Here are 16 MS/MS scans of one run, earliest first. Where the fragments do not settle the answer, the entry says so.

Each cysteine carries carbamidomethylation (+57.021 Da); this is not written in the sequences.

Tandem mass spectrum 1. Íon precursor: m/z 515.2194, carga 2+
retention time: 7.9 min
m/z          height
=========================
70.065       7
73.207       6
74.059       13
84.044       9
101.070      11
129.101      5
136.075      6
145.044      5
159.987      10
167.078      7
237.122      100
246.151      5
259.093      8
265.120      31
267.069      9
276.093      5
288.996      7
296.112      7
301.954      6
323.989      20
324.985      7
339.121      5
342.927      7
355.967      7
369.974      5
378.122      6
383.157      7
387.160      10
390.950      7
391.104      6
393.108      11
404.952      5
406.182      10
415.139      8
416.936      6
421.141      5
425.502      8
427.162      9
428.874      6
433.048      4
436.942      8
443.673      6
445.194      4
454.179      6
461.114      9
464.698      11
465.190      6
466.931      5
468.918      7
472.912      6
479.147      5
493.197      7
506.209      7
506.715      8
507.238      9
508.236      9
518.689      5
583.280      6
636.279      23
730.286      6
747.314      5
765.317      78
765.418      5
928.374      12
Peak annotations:
406.182 y3
507.238 y4
636.279 y5
765.317 y6
383.157 y6++
928.374 y7
464.698 y7++
265.120 b2
747.314 y6-H2O
74.059 a1
237.122 a2
506.209 parent-H2O++
506.715 parent-NH3++
259.093 int(EE)
84.044 E-H2O immonium
136.075 Y immonium
Peptide candidates:
#1 TYEETCAR (confidence 0.99)

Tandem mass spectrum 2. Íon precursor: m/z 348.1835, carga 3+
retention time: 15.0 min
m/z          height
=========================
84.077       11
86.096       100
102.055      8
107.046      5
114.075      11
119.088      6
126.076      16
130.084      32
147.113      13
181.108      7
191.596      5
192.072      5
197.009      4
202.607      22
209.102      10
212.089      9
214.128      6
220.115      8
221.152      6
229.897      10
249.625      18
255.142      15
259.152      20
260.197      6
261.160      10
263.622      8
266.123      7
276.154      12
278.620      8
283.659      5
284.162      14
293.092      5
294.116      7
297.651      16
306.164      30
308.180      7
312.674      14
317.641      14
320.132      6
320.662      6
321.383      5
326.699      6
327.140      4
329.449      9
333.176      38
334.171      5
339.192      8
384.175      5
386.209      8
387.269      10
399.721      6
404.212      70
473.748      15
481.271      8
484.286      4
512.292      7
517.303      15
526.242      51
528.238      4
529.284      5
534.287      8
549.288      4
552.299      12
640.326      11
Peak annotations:
147.113 y1
276.154 y2
333.176 y3
404.212 y4
517.303 y5
259.152 y5++
209.102 b2
266.123 b3
526.242 b5
263.622 b5++
130.084 y1-NH3
386.209 y4-H2O
181.108 a2
86.096 L/I immonium
102.055 E immonium
Peptide candidates:
#1 AHGPYIAGEK (confidence 0.99)

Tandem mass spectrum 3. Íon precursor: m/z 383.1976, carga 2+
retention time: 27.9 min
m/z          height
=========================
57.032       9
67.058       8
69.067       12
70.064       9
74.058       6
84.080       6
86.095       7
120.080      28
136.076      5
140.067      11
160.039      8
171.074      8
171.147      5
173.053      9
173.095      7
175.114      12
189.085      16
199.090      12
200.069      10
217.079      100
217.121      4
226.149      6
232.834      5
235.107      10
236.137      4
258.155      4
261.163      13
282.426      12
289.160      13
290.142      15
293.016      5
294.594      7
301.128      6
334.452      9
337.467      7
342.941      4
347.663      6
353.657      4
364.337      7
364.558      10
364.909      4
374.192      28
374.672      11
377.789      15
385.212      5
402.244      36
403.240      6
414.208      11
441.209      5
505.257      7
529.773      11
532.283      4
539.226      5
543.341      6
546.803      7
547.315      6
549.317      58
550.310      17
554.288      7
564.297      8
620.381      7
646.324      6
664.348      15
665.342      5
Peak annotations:
289.160 y3
402.244 y4
549.317 y5
217.079 b2
385.212 y4-NH3
532.283 y5-NH3
189.085 a2
374.192 parent-H2O++
235.107 int(SF)
86.095 L/I immonium
120.080 F immonium
Peptide candidates:
#1 ESFLGGR (confidence 0.70)

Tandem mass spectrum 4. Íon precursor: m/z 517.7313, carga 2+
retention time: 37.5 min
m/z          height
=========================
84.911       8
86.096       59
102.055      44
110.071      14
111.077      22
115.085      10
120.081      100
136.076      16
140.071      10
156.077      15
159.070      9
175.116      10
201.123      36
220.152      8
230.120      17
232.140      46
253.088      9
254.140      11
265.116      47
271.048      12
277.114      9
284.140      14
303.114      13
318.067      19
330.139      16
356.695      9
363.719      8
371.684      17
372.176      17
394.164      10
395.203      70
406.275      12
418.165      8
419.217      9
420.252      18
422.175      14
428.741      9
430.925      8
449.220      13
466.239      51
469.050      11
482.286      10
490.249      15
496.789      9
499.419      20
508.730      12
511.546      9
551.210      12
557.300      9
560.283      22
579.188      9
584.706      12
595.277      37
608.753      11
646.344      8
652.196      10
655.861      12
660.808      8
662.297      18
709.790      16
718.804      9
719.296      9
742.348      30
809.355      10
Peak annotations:
175.116 y1
232.140 y2
395.203 y3
466.239 y4
595.277 y5
742.348 y6
422.175 b3-H2O
551.210 b4-H2O
102.055 a1
265.116 a2
508.730 parent-H2O++
120.081 F immonium
136.076 Y immonium
Peptide candidates:
#1 EYFEAYGR (confidence 0.99)

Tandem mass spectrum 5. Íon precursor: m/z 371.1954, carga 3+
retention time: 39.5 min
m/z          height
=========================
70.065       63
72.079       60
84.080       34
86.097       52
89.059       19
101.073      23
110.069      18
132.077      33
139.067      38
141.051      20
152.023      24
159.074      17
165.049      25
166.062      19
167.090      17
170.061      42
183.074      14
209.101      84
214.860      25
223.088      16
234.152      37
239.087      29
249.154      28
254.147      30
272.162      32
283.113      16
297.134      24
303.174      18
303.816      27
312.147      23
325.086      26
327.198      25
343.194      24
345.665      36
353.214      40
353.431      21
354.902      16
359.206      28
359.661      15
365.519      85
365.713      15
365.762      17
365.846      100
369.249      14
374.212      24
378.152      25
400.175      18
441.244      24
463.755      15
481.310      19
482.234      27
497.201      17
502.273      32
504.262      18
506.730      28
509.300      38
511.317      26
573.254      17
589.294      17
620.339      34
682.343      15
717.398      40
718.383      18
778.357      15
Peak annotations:
620.339 y6
717.398 y7
359.206 y7++
589.294 b5
272.162 y3-NH3
365.519 parent-NH3+++
70.065 P immonium
84.080 K-NH3 immonium
110.069 H immonium
Peptide candidates:
#1 WAHPPFSAAK (confidence 0.80)

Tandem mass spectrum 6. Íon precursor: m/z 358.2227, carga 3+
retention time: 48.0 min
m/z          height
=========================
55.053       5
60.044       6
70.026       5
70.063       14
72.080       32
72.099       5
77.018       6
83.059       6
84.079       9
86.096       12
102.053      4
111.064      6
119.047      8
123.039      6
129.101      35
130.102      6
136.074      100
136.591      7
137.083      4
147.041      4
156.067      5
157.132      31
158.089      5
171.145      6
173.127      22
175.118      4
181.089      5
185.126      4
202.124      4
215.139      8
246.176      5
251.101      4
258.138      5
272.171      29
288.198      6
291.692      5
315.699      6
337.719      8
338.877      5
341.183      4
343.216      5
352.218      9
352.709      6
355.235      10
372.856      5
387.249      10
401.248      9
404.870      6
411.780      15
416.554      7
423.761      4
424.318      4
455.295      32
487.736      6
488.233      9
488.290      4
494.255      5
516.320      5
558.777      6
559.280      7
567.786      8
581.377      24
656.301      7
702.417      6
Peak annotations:
175.118 y1
272.171 y2
136.591 y2++
581.377 y5
355.235 y6++
411.780 y7++
455.295 y8++
251.101 b2
702.417 b6
401.248 b7++
352.218 parent-H2O+++
60.044 S immonium
70.063 P immonium
72.080 V immonium
86.096 L/I immonium
136.074 Y immonium
Peptide candidates:
#1 YSLKPLVPR (confidence 0.99)

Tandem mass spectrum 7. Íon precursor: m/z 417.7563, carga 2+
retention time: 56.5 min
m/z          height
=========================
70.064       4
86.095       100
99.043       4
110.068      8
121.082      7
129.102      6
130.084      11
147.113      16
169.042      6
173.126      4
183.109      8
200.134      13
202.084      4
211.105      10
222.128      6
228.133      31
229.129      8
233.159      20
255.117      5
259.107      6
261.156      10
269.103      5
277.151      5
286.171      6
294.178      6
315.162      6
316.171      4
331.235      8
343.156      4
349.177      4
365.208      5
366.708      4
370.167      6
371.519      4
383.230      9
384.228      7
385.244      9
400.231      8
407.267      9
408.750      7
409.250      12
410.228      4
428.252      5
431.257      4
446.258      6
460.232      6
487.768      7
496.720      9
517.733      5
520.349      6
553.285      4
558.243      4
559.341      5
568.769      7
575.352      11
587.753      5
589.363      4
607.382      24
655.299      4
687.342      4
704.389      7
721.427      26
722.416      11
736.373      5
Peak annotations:
147.113 y1
294.178 y2
407.267 y3
520.349 y4
607.382 y5
721.427 y6
228.133 b2
315.162 b3
428.252 b4
129.102 y1-H2O
130.084 y1-NH3
277.151 y2-NH3
589.363 y5-H2O
704.389 y6-NH3
211.105 b2-NH3
408.750 parent-H2O++
409.250 parent-NH3++
202.084 int(NS)
86.095 L/I immonium
Peptide candidates:
#1 LNSLLFK (confidence 0.99)

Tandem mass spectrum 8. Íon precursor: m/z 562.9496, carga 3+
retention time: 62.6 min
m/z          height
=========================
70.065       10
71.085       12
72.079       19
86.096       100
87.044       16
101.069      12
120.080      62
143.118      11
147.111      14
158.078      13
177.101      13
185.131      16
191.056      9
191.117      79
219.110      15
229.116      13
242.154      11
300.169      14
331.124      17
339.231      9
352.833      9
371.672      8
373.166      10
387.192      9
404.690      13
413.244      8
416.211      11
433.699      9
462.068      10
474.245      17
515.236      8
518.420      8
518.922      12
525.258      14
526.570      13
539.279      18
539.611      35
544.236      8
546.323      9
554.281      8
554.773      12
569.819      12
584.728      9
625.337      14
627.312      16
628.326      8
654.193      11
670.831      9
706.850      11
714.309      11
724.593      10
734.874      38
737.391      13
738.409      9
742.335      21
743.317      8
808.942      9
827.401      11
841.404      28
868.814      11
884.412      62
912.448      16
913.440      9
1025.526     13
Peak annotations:
147.111 y1
627.312 y5
742.335 y6
371.672 y6++
841.404 y7
912.448 y8
1025.526 y9
569.819 y10++
670.831 y12++
734.874 y14++
219.110 b2
373.166 y3-H2O
191.117 a2
229.116 int(DI)
331.124 int(GASD)
72.079 V immonium
86.096 L/I immonium
120.080 F immonium
Peptide candidates:
#1 AFGASDIIAVDVHDEK (confidence 0.99)

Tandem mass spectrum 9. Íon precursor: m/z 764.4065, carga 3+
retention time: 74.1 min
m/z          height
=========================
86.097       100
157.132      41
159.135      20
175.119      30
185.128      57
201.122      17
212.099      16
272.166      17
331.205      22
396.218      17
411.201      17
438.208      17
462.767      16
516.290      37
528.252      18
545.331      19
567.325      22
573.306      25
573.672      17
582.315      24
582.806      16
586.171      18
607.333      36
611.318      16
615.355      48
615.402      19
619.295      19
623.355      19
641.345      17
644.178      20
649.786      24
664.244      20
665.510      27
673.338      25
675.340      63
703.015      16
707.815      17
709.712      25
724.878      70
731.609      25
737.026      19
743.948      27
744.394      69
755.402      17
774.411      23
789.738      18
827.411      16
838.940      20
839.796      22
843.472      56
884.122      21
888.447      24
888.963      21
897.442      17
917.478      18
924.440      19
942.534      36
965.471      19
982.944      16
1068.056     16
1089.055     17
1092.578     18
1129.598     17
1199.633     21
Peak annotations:
175.119 y1
331.205 y3
516.290 y5
615.355 y6
744.394 y7
843.472 y8
942.534 y9
1199.633 y12
623.355 b5
1092.578 b10
582.315 b11++
675.340 b13++
724.878 b14++
774.411 b15++
838.940 b16++
462.767 y9-H2O++
641.345 y13-NH3++
573.306 b11-H2O++
86.097 L/I immonium
Peptide candidates:
#1 KFPHIPGTDVAGEVVEVGQGVR (confidence 0.90)

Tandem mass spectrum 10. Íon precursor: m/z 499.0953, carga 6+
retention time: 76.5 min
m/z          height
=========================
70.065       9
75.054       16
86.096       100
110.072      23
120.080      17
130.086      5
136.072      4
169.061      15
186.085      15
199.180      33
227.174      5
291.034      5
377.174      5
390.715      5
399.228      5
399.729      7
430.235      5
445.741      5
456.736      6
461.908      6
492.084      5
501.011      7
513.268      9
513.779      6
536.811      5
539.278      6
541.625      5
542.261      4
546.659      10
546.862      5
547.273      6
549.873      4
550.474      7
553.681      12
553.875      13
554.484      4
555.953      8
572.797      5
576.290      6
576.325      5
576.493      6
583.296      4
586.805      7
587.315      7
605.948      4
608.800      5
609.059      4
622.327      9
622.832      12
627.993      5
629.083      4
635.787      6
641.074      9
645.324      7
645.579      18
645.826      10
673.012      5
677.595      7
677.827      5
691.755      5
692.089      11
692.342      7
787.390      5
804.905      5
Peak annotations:
399.228 y8++
456.736 y9++
513.268 y10++
586.805 y11++
622.327 y12++
804.905 y15++
555.953 y16+++
673.012 y19+++
227.174 b2
390.715 y8-NH3++
547.273 b9-NH3++
199.180 a2
186.085 int(GQ)
70.065 P immonium
86.096 L/I immonium
110.072 H immonium
120.080 F immonium
136.072 Y immonium
622.832 y12++ 13C
Peptide candidates:
#1 LIGQFNYHHTIGDIHAFIDASRPGGPR (confidence 0.90)

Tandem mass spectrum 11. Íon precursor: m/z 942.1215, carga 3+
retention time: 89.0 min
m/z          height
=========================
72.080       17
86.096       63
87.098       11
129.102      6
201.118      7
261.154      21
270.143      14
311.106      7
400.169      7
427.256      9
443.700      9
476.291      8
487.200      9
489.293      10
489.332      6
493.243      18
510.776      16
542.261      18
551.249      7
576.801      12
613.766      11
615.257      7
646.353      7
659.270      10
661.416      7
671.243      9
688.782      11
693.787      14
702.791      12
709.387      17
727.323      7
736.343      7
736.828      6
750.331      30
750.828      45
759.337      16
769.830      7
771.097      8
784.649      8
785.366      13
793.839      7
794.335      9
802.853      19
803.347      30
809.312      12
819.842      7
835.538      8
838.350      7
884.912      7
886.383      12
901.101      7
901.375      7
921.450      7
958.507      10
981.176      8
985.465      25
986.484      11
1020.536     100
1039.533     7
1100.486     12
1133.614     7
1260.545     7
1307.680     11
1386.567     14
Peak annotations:
261.154 y3
709.387 y7
1020.536 y10
510.776 y10++
1133.614 y11
1307.680 y13
542.261 b5
886.383 b9
985.465 b10
1100.486 b11
1260.545 b12
129.102 y1-H2O
1386.567 b14-H2O
72.080 V immonium
86.096 L/I immonium
87.098 L/I immonium 13C
Peptide candidates:
#1 LPSPM[Oxidation]GESAVDCGSLSSLPDVSFTIGGK (confidence 0.90)

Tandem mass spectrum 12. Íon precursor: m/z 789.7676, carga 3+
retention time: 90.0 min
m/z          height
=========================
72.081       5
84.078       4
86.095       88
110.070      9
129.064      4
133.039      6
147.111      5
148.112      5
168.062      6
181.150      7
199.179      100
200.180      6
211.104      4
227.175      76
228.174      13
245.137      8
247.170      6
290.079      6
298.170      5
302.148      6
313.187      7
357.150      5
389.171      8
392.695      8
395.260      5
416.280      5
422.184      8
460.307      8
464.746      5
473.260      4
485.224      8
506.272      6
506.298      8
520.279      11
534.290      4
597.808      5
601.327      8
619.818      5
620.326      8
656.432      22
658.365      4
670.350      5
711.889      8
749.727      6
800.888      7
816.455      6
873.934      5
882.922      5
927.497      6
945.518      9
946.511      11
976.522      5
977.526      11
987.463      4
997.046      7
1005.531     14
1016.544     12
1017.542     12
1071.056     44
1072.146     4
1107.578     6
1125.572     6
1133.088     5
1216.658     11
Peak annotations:
147.111 y1
460.307 y4
656.432 y6
816.455 y7
945.518 y8
473.260 y8++
1016.544 y9
1216.658 y11
1005.531 y19++
1071.056 y20++
227.175 b2
601.327 b6
711.889 b14++
927.497 y8-H2O
464.746 y8-NH3++
670.350 b7-H2O
199.179 a2
290.079 int(EC)
72.081 V immonium
86.095 L/I immonium
110.070 H immonium
200.180 a2 13C
1017.542 y9 13C
Peptide candidates:
#1 LIMGSVSNHVISLAECPVTIVK (confidence 0.90)

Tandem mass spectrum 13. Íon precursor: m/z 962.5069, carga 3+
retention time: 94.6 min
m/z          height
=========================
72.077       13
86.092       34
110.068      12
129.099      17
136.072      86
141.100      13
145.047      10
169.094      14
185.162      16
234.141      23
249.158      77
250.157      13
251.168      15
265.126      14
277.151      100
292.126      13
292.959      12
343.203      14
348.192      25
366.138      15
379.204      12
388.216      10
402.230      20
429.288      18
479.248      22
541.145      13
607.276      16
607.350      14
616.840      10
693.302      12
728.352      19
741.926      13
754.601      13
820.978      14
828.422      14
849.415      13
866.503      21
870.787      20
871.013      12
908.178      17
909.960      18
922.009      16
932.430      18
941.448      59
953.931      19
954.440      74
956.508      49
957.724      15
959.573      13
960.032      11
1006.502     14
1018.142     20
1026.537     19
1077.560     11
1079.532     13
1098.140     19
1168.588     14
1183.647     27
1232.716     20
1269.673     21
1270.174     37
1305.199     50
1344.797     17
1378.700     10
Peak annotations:
234.141 y2
479.248 y5
1344.797 y13
866.503 y16++
1183.647 y22++
1269.673 y24++
1305.199 y25++
277.151 b2
348.192 b3
607.276 b6
607.350 y12-H2O++
249.158 a2
956.508 parent-H2O+++
1270.174 y24++ 13C
Peptide candidates:
#1 YLAGDSFTLADLHHLPNTTLLLGTSSK (confidence 0.90)

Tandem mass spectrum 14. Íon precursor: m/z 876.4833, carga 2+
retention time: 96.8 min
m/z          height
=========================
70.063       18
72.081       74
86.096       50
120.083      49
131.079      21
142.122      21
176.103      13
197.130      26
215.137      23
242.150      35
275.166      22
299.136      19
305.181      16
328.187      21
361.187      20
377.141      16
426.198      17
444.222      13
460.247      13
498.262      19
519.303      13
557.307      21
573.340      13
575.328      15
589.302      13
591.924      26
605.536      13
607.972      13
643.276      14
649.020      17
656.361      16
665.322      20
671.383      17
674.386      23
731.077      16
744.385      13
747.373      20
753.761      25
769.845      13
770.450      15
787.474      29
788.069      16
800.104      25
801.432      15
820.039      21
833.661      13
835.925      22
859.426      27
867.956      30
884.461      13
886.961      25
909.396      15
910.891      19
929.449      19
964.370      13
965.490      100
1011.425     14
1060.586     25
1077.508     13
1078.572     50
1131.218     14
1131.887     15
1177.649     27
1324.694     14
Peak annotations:
305.181 y3
965.490 y9
1078.572 y10
1177.649 y11
1324.694 y12
215.137 b2
575.328 b5
674.386 b6
787.474 b7
1060.586 y10-H2O
197.130 b2-H2O
557.307 b5-H2O
770.450 b7-NH3
867.956 parent-NH3++
361.187 int(VNF)
70.063 P immonium
72.081 V immonium
86.096 L/I immonium
120.083 F immonium
Peptide candidates:
#1 LTVNFVLPYASELSAK (confidence 0.90)

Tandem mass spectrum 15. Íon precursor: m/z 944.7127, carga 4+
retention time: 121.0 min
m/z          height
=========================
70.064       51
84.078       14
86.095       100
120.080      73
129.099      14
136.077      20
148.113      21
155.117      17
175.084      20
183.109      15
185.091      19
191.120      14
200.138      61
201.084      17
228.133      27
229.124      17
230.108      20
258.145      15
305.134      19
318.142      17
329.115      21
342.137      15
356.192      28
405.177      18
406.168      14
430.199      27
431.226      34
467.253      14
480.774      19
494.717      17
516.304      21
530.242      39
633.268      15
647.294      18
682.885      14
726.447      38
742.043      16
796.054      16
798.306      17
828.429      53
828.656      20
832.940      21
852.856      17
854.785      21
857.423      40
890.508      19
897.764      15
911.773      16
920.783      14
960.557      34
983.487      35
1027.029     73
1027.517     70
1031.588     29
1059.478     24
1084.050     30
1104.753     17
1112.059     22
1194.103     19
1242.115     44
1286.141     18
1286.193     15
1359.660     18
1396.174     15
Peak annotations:
726.447 y8
960.557 y10
480.774 y10++
1031.588 y11
516.304 y11++
682.885 y13++
832.940 y16++
983.487 y18++
1027.029 y19++
1112.059 y21++
796.054 y22+++
1242.115 y23++
828.429 y23+++
857.423 y24+++
228.133 b2
356.192 b3
1059.478 b9
200.138 a2
185.091 int(SP)
201.084 int(EA)
258.145 int(GIS)
318.142 int(PYG)
405.177 int(SPYG)
431.226 int(PYGI)
70.064 P immonium
86.095 L/I immonium
120.080 F immonium
136.077 Y immonium
Peptide candidates:
#1 NIQTCLEEAFSPYGISDWNSVFWAPHPGGAAIIK (confidence 0.90)

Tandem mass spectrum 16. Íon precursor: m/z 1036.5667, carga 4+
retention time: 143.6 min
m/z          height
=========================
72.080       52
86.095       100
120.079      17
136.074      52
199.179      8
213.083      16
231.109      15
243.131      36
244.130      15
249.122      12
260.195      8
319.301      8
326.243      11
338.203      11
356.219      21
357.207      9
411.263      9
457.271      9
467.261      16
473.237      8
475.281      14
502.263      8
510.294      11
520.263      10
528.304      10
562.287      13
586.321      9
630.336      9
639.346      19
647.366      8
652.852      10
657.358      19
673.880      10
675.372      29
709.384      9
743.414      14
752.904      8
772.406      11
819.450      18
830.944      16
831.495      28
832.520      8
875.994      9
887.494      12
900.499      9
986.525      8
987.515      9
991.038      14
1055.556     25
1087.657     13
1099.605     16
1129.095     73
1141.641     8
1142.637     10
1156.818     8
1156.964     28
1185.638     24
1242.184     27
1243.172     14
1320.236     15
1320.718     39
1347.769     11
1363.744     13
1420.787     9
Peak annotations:
260.195 y2
831.495 y7
1087.657 y10
673.880 y13++
819.450 y15++
875.994 y16++
991.038 y18++
1055.556 y19++
1129.095 y20++
1185.638 y21++
1242.184 y22++
1320.236 y24++
1363.744 y25++
1156.964 y32+++
243.131 b2
356.219 b3
675.372 b6
900.499 b9
1141.641 b11
338.203 b3-H2O
586.321 b5-H2O
657.358 b6-H2O
244.130 int(SGV)
249.122 int(FT)
326.243 int(VIL)
467.261 int(PGALQ)
72.080 V immonium
86.095 L/I immonium
120.079 F immonium
136.074 Y immonium
1142.637 b11 13C
Peptide candidates:
#1 ELLFTAPGALQYLSGVILFEETLYQSTAAGKPFVEVLK (confidence 0.90)

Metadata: The origin of the sample is Morus alba. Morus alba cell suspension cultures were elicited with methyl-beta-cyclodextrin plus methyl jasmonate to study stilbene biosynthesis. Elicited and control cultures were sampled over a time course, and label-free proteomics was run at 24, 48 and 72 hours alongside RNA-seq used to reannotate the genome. Recorded for this sample: material: suspension culture cells; extract: total protein, phenol extraction, tryptic digest. Proteolytic enzyme: trypsin. Instrument: 6550 iFunnel Q-TOF LC/MS (fragmentation by CID).